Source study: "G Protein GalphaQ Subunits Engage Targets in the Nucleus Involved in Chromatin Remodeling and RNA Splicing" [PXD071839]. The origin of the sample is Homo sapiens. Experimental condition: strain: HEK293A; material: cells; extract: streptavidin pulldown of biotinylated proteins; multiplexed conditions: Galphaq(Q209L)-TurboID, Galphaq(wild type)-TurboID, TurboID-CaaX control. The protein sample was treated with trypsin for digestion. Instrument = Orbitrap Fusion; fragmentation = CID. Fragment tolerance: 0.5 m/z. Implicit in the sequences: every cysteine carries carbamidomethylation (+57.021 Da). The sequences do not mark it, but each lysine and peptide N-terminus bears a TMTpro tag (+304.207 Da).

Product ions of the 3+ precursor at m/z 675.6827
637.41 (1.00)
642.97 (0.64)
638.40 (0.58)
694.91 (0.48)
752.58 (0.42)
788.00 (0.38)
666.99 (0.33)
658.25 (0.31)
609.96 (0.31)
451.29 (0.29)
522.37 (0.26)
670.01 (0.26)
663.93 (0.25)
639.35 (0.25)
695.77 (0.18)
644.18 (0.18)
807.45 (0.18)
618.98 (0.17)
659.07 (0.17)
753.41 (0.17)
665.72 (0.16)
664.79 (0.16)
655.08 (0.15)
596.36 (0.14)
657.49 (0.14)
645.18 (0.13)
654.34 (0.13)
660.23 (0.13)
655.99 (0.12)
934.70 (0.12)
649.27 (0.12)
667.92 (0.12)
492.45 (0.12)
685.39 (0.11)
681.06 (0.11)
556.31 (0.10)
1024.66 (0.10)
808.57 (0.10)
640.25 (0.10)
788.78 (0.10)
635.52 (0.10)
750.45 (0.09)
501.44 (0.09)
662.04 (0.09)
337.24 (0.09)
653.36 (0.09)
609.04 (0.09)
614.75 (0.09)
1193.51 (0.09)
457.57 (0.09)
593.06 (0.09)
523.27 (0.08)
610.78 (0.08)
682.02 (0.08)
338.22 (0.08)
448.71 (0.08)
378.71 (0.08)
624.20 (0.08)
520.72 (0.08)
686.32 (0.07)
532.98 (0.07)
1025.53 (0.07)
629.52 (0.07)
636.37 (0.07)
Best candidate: NHEAGTSGCGIDAK - confident
Formula: C71[13C]14H139N21[15N]4O29S
Precursor mass error: +1.0 ppm
Explained intensity: 42%
Bonds covered: 8 of 13
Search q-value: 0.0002
From protein: Centrosomal protein of 170 kDa (CEP170, Q5SW79)
Protein positions: 204-217
Neutral mass: 2024.026 Da
Order not shown by the fragments: N1-E3, G5-S7, G8-C9
Ions assigned: 378.71 [b4++], 451.29 [y1], 492.45 [b7-H2O++], 501.44 [b7++], 520.72 [b8-H2O++], 522.37 [y2], 523.27 [y2 isotope], 556.31 [b2 or y8++], 609.96 [b9++], 629.52 [b10-H2O++], 635.52 [y10++], 637.41 [y3], 670.01 [precursor-H2O+++], 685.39 [b3], 694.91 [b11++], 750.45 [y4], 752.58 [b12++], 788.00 [b13++], 807.45 [y5], 808.57 [y5 isotope], 1024.66 [y7], 1025.53 [y7 isotope]